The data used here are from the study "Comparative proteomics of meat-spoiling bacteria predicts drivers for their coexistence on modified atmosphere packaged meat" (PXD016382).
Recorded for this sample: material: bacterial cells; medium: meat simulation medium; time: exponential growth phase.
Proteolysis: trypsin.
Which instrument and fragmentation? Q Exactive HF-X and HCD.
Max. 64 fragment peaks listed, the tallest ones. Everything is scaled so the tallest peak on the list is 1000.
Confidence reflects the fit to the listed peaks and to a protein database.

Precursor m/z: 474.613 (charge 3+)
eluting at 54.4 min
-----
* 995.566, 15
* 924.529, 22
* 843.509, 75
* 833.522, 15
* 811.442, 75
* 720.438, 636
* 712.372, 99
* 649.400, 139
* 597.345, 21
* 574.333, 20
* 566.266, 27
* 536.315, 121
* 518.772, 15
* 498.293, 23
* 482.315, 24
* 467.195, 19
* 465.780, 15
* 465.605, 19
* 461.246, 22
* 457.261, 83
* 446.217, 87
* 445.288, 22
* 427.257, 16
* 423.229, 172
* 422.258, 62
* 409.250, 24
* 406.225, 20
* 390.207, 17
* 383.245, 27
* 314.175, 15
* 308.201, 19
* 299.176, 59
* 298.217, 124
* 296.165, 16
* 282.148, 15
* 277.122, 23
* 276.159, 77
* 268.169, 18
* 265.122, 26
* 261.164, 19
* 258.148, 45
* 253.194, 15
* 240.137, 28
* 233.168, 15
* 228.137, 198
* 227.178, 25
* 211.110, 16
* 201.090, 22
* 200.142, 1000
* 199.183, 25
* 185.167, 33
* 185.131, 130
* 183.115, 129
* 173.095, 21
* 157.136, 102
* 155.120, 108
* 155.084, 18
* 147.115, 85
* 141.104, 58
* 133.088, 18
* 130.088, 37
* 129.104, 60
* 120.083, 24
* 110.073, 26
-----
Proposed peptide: EAILALVDDVHVK [highly likely]
Modifications: none; Formula: C64H108N16O20; Theoretical neutral mass: 1420.7926 Da; Cleavages seen: 10 of 12; Protein: Tagatose-6-phosphate kinase (pfkB, A0A7Z8CY49); Residues: 289-301; Precursor neutral mass: 1420.817 Da; Residues the ladder does not order: E1-A2, H11-V12
What each peak is: y1+ at 147.115, y3+ at 383.245, y4+ at 482.315, y5+ at 597.345, y5++ at 299.176, y6+ at 712.372, y7+ at 811.442, y7++ at 406.225, y8+ at 924.529, y9+ at 995.566, b2+ at 201.090, b3+ at 314.175, b4+ at 427.257, y1-H2O+ at 129.104, y1-NH3+ at 130.088, b3-H2O+ at 296.165, b4-H2O+ at 409.250, a2+ at 173.095, imm H at 110.073
Apparently also in the isolation window: NIALLFEK (2+, m/z 474.29): b2+ at 228.137, y2+ at 276.159, y3+ at 423.229, y4+ at 536.315, y5+ at 649.400, y6+ at 720.438, y7+ at 833.522